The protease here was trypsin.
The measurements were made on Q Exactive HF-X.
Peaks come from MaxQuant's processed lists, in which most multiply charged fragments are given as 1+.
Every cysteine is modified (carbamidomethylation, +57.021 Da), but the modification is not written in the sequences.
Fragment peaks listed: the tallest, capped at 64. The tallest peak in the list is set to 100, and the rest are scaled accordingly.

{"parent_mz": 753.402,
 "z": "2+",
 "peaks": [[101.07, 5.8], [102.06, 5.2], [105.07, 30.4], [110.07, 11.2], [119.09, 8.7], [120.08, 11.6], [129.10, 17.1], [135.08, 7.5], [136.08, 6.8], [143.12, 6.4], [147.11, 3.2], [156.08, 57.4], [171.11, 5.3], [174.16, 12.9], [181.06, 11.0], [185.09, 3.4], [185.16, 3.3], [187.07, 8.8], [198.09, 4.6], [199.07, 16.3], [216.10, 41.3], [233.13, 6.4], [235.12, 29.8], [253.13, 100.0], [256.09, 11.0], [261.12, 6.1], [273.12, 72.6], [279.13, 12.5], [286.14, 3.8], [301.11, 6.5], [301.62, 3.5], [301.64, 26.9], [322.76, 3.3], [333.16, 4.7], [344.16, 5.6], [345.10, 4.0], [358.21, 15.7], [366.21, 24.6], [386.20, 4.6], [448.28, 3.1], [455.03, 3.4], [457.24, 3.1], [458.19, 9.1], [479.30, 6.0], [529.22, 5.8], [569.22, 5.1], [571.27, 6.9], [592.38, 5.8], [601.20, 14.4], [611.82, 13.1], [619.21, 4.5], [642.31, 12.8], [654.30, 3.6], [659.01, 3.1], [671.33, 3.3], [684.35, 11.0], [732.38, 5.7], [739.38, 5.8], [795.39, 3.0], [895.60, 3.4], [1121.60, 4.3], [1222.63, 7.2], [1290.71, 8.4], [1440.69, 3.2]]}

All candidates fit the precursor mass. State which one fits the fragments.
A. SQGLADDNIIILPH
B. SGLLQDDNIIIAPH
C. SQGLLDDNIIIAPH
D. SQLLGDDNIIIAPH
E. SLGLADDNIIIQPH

A fits best. Ion types: b and y; matched: 10 for A, 2 for B, 6 for C, 4 for D and 2 for E.

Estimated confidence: very high
Fragment annotation: 101.07 -> imm Q; 110.07 -> imm H; 143.12 -> internal-GL-CO; 156.08 -> y1; 171.11 -> internal-GL; 187.07 -> internal-AD; 198.09 -> b2-H2O; 199.07 -> b2-NH3; 216.10 -> b2; 235.12 -> y2-H2O; 253.13 -> y2; 256.09 -> b3-NH3; 273.12 -> b3; 345.10 -> internal-DDN; 358.21 -> a4; 366.21 -> y3; 386.20 -> b4; 457.24 -> b5; 458.19 -> internal-DDNI; 479.30 -> y4; 592.38 -> y5; 1290.71 -> y12